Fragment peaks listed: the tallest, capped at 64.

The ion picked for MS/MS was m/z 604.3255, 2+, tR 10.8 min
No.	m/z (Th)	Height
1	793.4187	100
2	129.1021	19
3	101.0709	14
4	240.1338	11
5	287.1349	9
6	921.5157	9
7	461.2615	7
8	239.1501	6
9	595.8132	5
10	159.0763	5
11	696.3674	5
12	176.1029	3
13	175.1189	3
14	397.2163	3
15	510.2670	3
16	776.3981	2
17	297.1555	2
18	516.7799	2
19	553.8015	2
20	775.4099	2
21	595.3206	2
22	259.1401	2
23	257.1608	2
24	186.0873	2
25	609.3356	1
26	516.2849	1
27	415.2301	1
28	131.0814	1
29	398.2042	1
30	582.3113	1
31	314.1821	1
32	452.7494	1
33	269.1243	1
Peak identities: 793.4187 = y7, 101.0709 = immonium Q, 287.1349 = b3, 921.5157 = y8, 461.2615 = y8++, 595.8132 = prec-NH3++, 159.0763 = b2, 696.3674 = y6, 175.1189 = y1, 397.2163 = y7++, 510.2670 = y4, 776.3981 = y7-NH3, 516.7799 = y9-NH3++, 553.8015 = y10++, 775.4099 = y7-H2O, 595.3206 = prec-H2O++, 259.1401 = a3, 257.1608 = internal-QK, 186.0873 = internal-GQ, 609.3356 = y5, 516.2849 = y9-H2O++, 415.2301 = b4, 131.0814 = a2, 398.2042 = b4-NH3, 314.1821 = internal-GQK, 452.7494 = y8-NH3++, 269.1243 = b3-H2O
Putative peptide: TGQKPSVTYAR
Estimated confidence: 99%
Chemical formula: C52H86N16O17
Theoretical neutral mass: 1206.6357 Da
Mass error: +0.6 ppm
Backbone bonds with an ion: 8 of 10
Source protein: Large ribosomal subunit protein uL5 (rplE, B2UQM3)
Precursor neutral mass: 1206.636 Da
Cleavage: one end was not made by the enzyme
Order not fixed by the main ion series: T8-A10

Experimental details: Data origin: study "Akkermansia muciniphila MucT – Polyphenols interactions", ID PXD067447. This one is from Akkermansia muciniphila ATCC BAA-835. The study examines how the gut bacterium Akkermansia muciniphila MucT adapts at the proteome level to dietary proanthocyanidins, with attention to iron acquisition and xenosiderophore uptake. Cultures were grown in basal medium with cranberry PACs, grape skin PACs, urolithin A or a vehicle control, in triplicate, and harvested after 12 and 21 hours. Experimental condition: strain: MucT (ATCC BAA-835); material: cells; medium: basal medium; treatment: vehicle control; time: 21 h. Peptides were produced with trypsin as the protease. Fragment spectra were generated by HCD and measured on Orbitrap Exploris 480.